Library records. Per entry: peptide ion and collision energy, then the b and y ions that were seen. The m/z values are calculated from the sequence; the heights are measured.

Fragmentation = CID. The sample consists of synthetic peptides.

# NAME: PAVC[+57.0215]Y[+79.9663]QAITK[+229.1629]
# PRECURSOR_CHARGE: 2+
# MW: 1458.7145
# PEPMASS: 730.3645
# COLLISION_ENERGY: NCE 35
1. 268.166|50 "b3"
2. 376.276|350 "y1"
3. 428.196|60 "b4"
4. 477.323|949 "y2"
5. 590.407|380 "y3"
6. 596.785|120 "y7 2+"
7. 646.320|140 "y8 2+"
8. 661.445|320 "y4"
9. 671.226|120 "b5"
10. 681.838|999 "y9 2+"
11. 789.503|190 "y5"
12. 799.284|130 "b6"
13. 870.322|200 "b7"
14. 983.406|340 "b8"
15. 1032.533|200 "y6"
16. 1084.453|70 "b9"
17. 1192.563|210 "y7"
18. 1291.632|30 "y8"

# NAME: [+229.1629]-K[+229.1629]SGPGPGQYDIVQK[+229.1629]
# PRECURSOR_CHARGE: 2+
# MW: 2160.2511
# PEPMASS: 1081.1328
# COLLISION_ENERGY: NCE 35
1. 376.276|160 "y1"
2. 504.334|260 "y2"
3. 561.821|10 "y7 2+"
4. 584.348|20 "b8 2+"
5. 587.428|390 "b1"
6. 603.403|220 "y3"
7. 665.880|20 "b9 2+"
8. 674.460|180 "b2"
9. 715.896|60 "y11 2+"
10. 716.487|749 "y4"
11. 723.393|340 "b10 2+"
12. 731.482|220 "b3"
13. 779.935|140 "b11 2+"
14. 828.534|30 "b4"
15. 829.469|100 "b12 2+"
16. 831.514|150 "y5"
17. 885.556|190 "b5"
18. 893.499|100 "b13 2+"
19. 994.577|220 "y6"
20. 1039.630|60 "b7"
21. 1122.636|40 "y7"
22. 1167.689|140 "b8"
23. 1179.657|40 "y8"
24. 1276.710|250 "y9"
25. 1330.752|130 "b9"
26. 1333.731|90 "y10"
27. 1430.784|310 "y11"
28. 1445.779|999 "b10"
29. 1487.806|260 "y12"
30. 1558.863|250 "b11"
31. 1574.838|450 "y13"
32. 1657.931|300 "b12"
33. 1785.990|220 "b13"

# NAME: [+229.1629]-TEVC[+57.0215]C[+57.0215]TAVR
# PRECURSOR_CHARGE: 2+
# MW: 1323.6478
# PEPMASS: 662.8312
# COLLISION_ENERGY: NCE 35
1. 274.187|40 "y2"
2. 303.655|120 "y5 2+"
3. 331.218|250 "b1"
4. 345.224|80 "y3"
5. 433.205|30 "y7 2+"
6. 446.272|140 "y4"
7. 460.260|999 "b2"
8. 559.329|709 "b3"
9. 606.303|180 "y5"
10. 719.360|470 "b4"
11. 766.333|529 "y6"
12. 865.402|949 "y7"
13. 879.390|210 "b5"
14. 980.438|280 "b6"
15. 994.444|569 "y8"
16. 1051.475|849 "b7"
17. 1150.543|689 "b8"

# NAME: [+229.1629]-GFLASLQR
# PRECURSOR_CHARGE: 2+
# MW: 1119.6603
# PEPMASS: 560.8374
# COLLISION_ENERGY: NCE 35
1. 175.119|250 "y1"
2. 252.150|50 "y4 2+"
3. 287.192|160 "b1"
4. 303.178|40 "y2"
5. 344.211|90 "y6 2+"
6. 416.262|80 "y3"
7. 434.260|340 "b2"
8. 503.294|150 "y4"
9. 574.331|260 "y5"
10. 618.381|779 "b4"
11. 687.415|839 "y6"
12. 705.413|999 "b5"
13. 818.497|669 "b6"
14. 834.483|270 "y7"
15. 946.556|839 "b7"

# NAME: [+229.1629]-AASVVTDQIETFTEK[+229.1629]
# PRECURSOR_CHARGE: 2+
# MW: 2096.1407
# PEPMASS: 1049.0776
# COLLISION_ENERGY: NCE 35
1. 301.207|27 "b1"
2. 372.244|108 "b2"
3. 376.276|999 "y1"
4. 459.276|270 "b3"
5. 505.318|216 "y2"
6. 558.345|513 "b4"
7. 606.366|270 "y3"
8. 612.837|27 "y8 2+"
9. 657.413|378 "b5"
10. 670.351|108 "y9 2+"
11. 720.875|108 "y10 2+"
12. 753.434|216 "y4"
13. 758.461|189 "b6"
14. 770.409|108 "y11 2+"
15. 819.943|216 "y12 2+"
16. 854.482|432 "y5"
17. 863.459|216 "y13 2+"
18. 873.488|891 "b7"
19. 898.978|432 "y14 2+"
20. 983.525|621 "y6"
21. 1001.547|486 "b8"
22. 1096.609|594 "y7"
23. 1114.631|378 "b9"
24. 1224.667|540 "y8"
25. 1243.673|351 "b10"
26. 1339.694|324 "y9"
27. 1344.721|162 "b11"
28. 1440.742|378 "y10"
29. 1491.789|81 "b12"
30. 1539.810|351 "y11"
31. 1592.837|108 "b13"
32. 1638.879|108 "y12"
33. 1721.880|405 "b14"
34. 1725.911|27 "y13"
35. 1796.948|162 "y14"

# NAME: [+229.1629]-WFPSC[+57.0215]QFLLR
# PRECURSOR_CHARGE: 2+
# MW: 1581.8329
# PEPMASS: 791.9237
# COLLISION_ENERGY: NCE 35
1. 401.287|20 "y3"
2. 416.250|400 "b1"
3. 510.768|20 "y8 2+"
4. 548.355|40 "y4"
5. 563.318|509 "b2"
6. 584.303|20 "y9 2+"
7. 660.371|20 "b3"
8. 676.414|40 "y5"
9. 747.403|250 "b4"
10. 836.445|30 "y6"
11. 907.433|40 "b5"
12. 923.477|60 "y7"
13. 1020.530|999 "y8"
14. 1035.492|120 "b6"
15. 1167.598|609 "y9"
16. 1182.560|80 "b7"
17. 1295.644|90 "b8"
18. 1408.729|90 "b9"

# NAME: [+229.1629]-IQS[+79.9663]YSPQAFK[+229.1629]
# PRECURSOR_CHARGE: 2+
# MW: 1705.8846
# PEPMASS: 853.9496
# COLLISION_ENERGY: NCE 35
1. 343.254|190 "b1"
2. 376.276|260 "y1"
3. 471.313|220 "b2"
4. 523.344|230 "y2"
5. 594.381|190 "y3"
6. 638.311|10 "b3"
7. 682.826|20 "y9 2+"
8. 722.440|110 "y4"
9. 801.375|50 "b4"
10. 819.493|999 "y5"
11. 888.407|220 "b5"
12. 906.525|410 "y6"
13. 985.459|40 "b6"
14. 1069.588|639 "y7"
15. 1113.518|70 "b7"
16. 1184.555|90 "b8"
17. 1236.586|90 "y8"
18. 1331.623|160 "b9"

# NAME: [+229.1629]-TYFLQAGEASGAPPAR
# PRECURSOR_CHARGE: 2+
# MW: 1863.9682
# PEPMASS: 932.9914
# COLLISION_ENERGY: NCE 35
1. 331.218|210 "b1"
2. 343.209|40 "y3"
3. 440.262|539 "y4"
4. 494.281|460 "b2"
5. 511.299|60 "y5"
6. 568.320|160 "y6"
7. 612.820|20 "y13 2+"
8. 641.350|949 "b3"
9. 655.352|220 "y7"
10. 726.389|969 "y8"
11. 754.434|729 "b4"
12. 855.432|190 "y9"
13. 882.492|979 "b5"
14. 912.453|829 "y10"
15. 953.529|390 "b6"
16. 983.490|999 "y11"
17. 1010.551|190 "b7"
18. 1111.549|839 "y12"
19. 1139.593|569 "b8"
20. 1210.631|220 "b9"
21. 1224.633|759 "y13"
22. 1297.663|160 "b10"
23. 1354.684|210 "b11"
24. 1371.702|589 "y14"
25. 1425.721|779 "b12"
26. 1522.774|20 "b13"
27. 1534.765|430 "y15"
28. 1690.864|70 "b15"

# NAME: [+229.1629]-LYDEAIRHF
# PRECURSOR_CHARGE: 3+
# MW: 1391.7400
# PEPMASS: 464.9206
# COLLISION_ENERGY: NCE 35
1. 166.086|205 "y1"
2. 230.127|82 "y3 2+"
3. 286.669|315 "y4 2+"
4. 303.145|96 "y2"
5. 322.187|999 "y5 2+"
6. 343.254|96 "b1"
7. 386.709|520 "y6 2+"
8. 444.222|55 "y7 2+"
9. 506.318|178 "b2"
10. 525.754|14 "y8 2+"
11. 545.808|397 "b7 2+"
12. 572.330|465 "y4"
13. 614.338|958 "b8 2+"
14. 621.345|944 "b3"
15. 643.367|274 "y5"
16. 750.387|479 "b4"
17. 772.410|96 "y6"
18. 821.424|164 "b5"
19. 934.508|14 "b6"

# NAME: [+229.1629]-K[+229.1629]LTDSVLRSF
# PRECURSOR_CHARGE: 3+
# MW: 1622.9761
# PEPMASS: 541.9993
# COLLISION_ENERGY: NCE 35
1. 253.118|36 "y2"
2. 294.218|96 "b1 2+"
3. 350.760|60 "b2 2+"
4. 401.284|72 "b3 2+"
5. 409.219|12 "y3"
6. 458.797|999 "b4 2+"
7. 502.313|120 "b5 2+"
8. 522.303|36 "y4"
9. 551.847|156 "b6 2+"
10. 587.428|12 "b1"
11. 608.389|169 "b7 2+"
12. 621.372|24 "y5"
13. 708.404|361 "y6"
14. 823.431|36 "y7"
15. 924.479|36 "y8"
16. 1037.563|24 "y9"